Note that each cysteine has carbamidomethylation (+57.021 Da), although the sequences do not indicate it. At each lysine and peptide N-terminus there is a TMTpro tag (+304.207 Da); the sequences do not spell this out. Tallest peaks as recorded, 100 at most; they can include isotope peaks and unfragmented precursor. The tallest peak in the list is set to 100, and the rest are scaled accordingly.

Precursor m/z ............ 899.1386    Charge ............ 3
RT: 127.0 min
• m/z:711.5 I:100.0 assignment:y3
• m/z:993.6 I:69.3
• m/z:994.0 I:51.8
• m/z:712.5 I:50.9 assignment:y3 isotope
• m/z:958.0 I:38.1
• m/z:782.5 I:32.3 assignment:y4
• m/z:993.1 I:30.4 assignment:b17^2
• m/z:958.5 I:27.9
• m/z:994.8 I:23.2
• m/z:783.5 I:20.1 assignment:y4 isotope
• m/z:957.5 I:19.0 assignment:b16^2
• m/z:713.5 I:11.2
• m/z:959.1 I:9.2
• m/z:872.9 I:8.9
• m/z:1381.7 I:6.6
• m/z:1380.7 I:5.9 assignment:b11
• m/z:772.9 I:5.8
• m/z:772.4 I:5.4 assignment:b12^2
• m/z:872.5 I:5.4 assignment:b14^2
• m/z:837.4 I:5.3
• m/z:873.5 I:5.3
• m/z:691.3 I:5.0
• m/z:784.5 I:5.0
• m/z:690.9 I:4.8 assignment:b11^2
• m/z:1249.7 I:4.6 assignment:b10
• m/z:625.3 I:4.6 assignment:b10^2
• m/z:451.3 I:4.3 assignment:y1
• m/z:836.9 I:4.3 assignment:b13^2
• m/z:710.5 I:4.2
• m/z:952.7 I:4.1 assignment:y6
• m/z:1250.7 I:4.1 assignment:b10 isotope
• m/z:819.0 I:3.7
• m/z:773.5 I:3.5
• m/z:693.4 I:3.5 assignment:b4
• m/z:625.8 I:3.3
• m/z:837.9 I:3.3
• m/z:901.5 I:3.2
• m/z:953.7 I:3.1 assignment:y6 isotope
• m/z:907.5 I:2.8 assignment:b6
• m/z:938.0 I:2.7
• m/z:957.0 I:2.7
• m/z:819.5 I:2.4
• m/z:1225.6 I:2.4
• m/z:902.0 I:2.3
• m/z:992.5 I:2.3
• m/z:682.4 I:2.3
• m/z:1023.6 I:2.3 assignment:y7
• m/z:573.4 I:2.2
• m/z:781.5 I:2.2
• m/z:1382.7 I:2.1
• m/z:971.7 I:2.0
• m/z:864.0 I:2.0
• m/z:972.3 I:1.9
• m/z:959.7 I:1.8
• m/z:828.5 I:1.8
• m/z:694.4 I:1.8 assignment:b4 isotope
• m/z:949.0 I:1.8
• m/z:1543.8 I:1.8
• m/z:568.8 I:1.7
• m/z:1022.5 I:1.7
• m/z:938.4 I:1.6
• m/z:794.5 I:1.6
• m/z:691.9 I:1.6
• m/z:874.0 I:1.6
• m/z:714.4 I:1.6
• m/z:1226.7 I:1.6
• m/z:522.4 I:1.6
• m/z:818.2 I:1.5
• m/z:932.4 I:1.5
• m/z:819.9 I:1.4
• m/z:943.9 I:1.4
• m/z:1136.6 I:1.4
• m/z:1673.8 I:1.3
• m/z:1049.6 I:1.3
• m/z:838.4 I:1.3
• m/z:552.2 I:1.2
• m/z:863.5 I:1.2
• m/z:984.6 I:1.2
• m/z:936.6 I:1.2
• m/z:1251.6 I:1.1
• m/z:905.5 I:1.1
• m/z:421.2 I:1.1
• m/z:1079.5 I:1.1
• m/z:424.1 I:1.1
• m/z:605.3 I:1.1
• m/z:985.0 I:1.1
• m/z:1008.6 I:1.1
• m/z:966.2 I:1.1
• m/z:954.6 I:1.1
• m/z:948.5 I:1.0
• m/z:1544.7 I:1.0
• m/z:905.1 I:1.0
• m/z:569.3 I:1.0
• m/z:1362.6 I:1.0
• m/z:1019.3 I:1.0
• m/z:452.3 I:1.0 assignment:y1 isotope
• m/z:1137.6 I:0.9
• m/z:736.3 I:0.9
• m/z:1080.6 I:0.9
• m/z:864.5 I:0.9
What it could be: {"ADAMTLDGGLMYEAGLAPYK": "99%"}
Modifications: only the fixed ones; Formula: C108[13C]14H193N23[15N]4O36S2; Calculated monoisotopic mass: 2694.3894 Da; Share of listed intensity explained: 45%; Bonds covered: 10 of 19; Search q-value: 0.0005; Precursor neutral mass: 2694.394 Da

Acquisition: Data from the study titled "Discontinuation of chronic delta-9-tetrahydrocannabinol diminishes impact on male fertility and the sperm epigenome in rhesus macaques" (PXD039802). The sample was prepared from Macaca mulatta. Digested with trypsin. The peptides were measured on Orbitrap Fusion. MS2 resolution: low (0.5 m/z tolerance).